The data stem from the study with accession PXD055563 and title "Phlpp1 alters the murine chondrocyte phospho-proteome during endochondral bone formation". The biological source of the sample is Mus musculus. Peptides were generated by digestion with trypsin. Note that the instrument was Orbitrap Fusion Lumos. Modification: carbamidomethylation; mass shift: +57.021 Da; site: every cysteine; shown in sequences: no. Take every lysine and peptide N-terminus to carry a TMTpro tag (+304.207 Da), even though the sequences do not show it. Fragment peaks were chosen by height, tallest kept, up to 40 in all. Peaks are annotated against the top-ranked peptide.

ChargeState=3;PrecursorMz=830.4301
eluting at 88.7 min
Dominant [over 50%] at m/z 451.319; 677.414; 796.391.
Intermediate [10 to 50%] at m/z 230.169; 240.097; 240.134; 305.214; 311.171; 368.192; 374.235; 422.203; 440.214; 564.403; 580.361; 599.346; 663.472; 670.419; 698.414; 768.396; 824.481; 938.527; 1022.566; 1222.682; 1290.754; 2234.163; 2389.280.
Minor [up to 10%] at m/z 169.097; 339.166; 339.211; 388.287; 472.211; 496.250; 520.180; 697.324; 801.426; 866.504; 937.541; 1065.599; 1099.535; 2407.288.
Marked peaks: y1 +K 451.319 | y2 +E 580.361 | y3 +P 677.414 | y3++ 339.211 | y4 +F 824.481 | y5 +N 938.527 | b1 +S(+79.97) 472.211 | b3 +PQ 697.324 | b4 +V 796.391 | b3-H3PO4 599.346 | b4-H3PO4 698.414 | b6-H3PO4 866.504 | b7-H3PO4 937.541 | b8-H3PO4 1065.599 | a4 768.396 | PA internal 169.097 | PAA internal 240.134 | PAAQ internal 368.192 | PAAQQ internal 496.250 | whole tag 305.214
Best match: S(+79.97)PQVPAAQQM(+15.99)LNFPEK
Match probability: 99%
Molecular formula: C95[13C]14H176N23[15N]4O34PS; Theoretical neutral mass: 2488.2682 Da; Share of listed intensity explained: 56%; Neutral mass: 2488.268 Da